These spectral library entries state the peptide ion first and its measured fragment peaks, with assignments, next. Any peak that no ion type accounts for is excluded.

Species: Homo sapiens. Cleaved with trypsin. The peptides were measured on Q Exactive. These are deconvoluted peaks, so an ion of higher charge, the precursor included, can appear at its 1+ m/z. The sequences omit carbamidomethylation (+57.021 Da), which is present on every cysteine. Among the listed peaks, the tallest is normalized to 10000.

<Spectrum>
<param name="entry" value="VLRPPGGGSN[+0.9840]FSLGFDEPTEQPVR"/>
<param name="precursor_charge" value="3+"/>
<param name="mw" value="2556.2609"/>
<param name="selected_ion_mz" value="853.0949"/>
<mz>1474.697 1340.705 1274.603 1217.584 1170.597 1152.574 1142.601 1083.554 1070.505 955.483 936.492 826.443 821.468 809.420 734.435 729.389 628.341 499.301 482.272 371.240 369.261 354.214 320.124 263.103 258.146 245.076 235.108 226.118 213.159 205.097 201.123 199.107 197.128 185.165 181.097</mz>
<intensity>645 502 4504 767 795 717 620 1362 3640 3384 5693 10000 979 306 290 638 740 1450 563 2406 2345 302 703 497 287 632 784 776 264 372 689 744 620 690 397</intensity>
<annotation>"y13" "b14" "y11" "y10" "b12" "b12-H2O" "a12" "b11" "y9" "y8" "b10" "y7" "b9" "y7-NH3" "b8" "y6" "y5" "y4" "y4-NH3" "y3" "b3" "y3-NH3" "int GFD" "int N[+0.9840]F" "int SLG" "int DE" "int FS" "int QP" "b2" "int GF" "int SL" "int PT" "int PV" "a2" "int PT-H2O"</annotation>
</Spectrum>
ID confidence: high, 99%